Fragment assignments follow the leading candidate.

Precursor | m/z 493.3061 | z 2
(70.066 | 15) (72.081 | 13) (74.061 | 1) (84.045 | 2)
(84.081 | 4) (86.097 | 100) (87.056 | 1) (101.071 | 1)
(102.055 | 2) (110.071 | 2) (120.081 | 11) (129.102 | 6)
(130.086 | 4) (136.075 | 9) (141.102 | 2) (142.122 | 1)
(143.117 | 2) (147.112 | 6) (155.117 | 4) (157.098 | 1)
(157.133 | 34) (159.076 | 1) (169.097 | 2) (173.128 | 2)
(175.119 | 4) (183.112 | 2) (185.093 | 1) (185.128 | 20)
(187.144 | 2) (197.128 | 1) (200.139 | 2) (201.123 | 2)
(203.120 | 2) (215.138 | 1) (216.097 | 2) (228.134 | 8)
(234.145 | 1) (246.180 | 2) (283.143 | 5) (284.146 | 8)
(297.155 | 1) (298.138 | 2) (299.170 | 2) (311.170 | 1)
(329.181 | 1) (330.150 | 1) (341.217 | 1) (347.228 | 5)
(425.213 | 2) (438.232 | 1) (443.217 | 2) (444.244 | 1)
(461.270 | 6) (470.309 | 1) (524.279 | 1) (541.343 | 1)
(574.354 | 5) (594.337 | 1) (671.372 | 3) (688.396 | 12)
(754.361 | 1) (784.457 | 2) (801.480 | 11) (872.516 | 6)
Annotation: y1+ +K = 147.112; y2+ +V = 246.180; y3+ +T = 347.228; y4+ +N = 461.270; y5+ +L = 574.354; y6+ +N = 688.396; y7+ +L = 801.480; y8+ +A = 872.516; b2+ +LA = 185.128; y1-H2O+ = 129.102; y1-NH3+ = 130.086; y4-NH3+ = 444.244; y6-NH3+ = 671.372; y7-NH3+ = 784.457; a2+ = 157.133; internal TV-CO = 173.128; internal TV-H2O = 183.112; internal LN-CO = 200.139; internal TV = 201.123; internal NT = 216.097; internal LN = 228.134; internal ALN = 299.170; internal LNT-H2O = 311.170; internal LNT = 329.181; internal LNL = 341.217; imm(V) = 72.081; imm(T) = 74.061; imm(K-NH3) = 84.081; imm(L/I) = 86.097; imm(N) = 87.056
Leading candidate: LALNLNTVK (confidence 99%)
Molecular formula: C44H80N12O13; Calculated mass: 984.5968 Da; Precursor mass error: +0.9 ppm; Bonds covered: 8 of 8; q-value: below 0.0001; From protein: Uncharacterized protein (PHATRDRAFT_48195, B7G6B0); Location: 32-40; Species: Phaeodactylum tricornutum; Precursor neutral mass: 984.598 Da

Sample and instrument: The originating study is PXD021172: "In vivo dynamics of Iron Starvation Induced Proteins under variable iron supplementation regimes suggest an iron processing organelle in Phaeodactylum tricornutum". The sample was obtained from Phaeodactylum tricornutum. The sample: material: cells. The protein sample was treated with trypsin for digestion. Mass spectrometer: Q Exactive Plus.